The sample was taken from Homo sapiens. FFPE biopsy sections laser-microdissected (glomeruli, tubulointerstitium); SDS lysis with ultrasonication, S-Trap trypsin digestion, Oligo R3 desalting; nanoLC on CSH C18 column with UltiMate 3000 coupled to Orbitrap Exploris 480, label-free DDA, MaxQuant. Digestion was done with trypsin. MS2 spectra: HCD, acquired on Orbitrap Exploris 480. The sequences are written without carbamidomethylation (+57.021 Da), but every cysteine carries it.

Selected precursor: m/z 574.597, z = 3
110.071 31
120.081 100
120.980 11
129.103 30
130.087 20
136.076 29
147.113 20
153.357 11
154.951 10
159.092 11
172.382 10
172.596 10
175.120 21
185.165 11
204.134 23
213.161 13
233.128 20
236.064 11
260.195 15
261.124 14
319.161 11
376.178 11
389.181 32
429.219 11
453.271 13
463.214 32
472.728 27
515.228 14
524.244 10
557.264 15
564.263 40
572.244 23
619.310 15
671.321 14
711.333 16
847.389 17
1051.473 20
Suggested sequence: VGTEHFPNEFTSGDGK [99%]
PTMs: none; Monoisotopic mass: 1720.7693 Da; Explained intensity: 53%; Backbone bonds with an ion: 9 of 15; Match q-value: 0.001; Organism: Homo sapiens; Neutral mass: 1720.769 Da
Annotation:
- Imm-F, 120.081
- y6, 564.263
- y5, 463.214
- Imm-H, 110.071
- a2, 129.103
- y2, 204.134
- y1, 147.113
- y1-17, 130.087
- y10, 1051.473
- y7, 711.333
- b6, 671.321
- int TEHF, 515.228
- y3, 319.161
- y4, 376.178
- b5, 524.244